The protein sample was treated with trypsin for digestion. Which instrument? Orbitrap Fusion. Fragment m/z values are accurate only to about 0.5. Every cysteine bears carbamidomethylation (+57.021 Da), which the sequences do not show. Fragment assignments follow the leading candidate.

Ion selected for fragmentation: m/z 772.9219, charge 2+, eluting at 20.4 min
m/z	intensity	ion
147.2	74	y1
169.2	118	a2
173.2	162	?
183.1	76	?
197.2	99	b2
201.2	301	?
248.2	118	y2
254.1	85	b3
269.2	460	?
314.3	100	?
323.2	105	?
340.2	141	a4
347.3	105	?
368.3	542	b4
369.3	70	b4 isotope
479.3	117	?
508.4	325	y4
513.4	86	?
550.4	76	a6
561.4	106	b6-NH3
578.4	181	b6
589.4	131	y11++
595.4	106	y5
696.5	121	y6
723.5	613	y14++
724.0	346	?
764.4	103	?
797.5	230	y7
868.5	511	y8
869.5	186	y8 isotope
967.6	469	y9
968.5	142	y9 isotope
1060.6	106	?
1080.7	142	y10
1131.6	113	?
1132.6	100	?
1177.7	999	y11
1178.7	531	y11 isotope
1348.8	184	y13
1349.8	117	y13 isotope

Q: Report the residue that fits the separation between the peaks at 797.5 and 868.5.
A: Gap: 71.0 | Match: alanine (A) | Residue mass: 71.0

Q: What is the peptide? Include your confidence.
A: VPGNPIVATTSPYTK
Posterior probability: 99%

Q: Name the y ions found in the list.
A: y1, y2, y4, y5, y6, y7, y8, y9, y10, y11, y13 and y14.

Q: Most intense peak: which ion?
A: The ion observed at m/z 1177.7 is y11. It represents the last 11 residues (PIVATTSPYTK), charge 1+.

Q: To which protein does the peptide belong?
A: IMP biosynthesis enzyme PurP domain protein (Nmar_0770, A9A5F5), residues 318 to 332.

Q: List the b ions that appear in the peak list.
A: b2, b3, b4 and b6.